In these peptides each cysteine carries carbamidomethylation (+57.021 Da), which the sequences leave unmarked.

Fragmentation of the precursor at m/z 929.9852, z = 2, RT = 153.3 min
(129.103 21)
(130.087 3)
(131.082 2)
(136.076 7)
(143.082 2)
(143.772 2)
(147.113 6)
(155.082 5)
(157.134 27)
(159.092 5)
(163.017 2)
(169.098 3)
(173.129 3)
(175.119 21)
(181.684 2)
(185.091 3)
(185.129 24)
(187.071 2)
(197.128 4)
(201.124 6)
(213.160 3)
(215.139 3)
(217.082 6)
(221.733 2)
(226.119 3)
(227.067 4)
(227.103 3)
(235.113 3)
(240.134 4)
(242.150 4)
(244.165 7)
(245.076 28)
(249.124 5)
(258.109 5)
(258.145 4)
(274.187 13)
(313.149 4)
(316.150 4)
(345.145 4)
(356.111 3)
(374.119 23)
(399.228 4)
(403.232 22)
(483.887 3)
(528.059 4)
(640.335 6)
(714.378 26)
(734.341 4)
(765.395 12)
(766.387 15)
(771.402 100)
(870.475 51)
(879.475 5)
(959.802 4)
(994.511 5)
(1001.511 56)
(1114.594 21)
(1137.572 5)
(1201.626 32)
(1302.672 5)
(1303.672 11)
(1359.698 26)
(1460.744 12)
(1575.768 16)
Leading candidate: AIVDTGTSLMVGPVDEVR [99%]
Organism: Homo sapiens
Observed mass: 1857.956 Da
Order not shown by the fragments: A1-I2, P13-D15
Labelled peaks:
155.082 → GP internal
157.134 → a(2)
173.129 → SL-CO internal
175.119 → y(1)
185.129 → b(2)
197.128 → PV internal
201.124 → SL internal
213.160 → IV internal
217.082 → DT internal
227.067 → DE-H2O internal
245.076 → DE internal
274.187 → y(2)
316.150 → VDT internal
399.228 → b(4)
403.232 → y(3)
640.335 → b(7)-H2O
714.378 → y(6)
771.402 → y(7)
870.475 → y(8)
1001.511 → y(9)
1114.594 → y(10)
1201.626 → y(11)
1302.672 → y(12)
1359.698 → y(13)
1460.744 → y(14)
1575.768 → y(15)

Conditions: The sample comes from Homo sapiens. Experimental condition: material: colon mucosa biopsy; clinical group: rheumatoid arthritis, gastrointestinal healthy; method: label-free LC-MS/MS, Q Exactive Plus, positive DDA. Fragmentation method: HCD.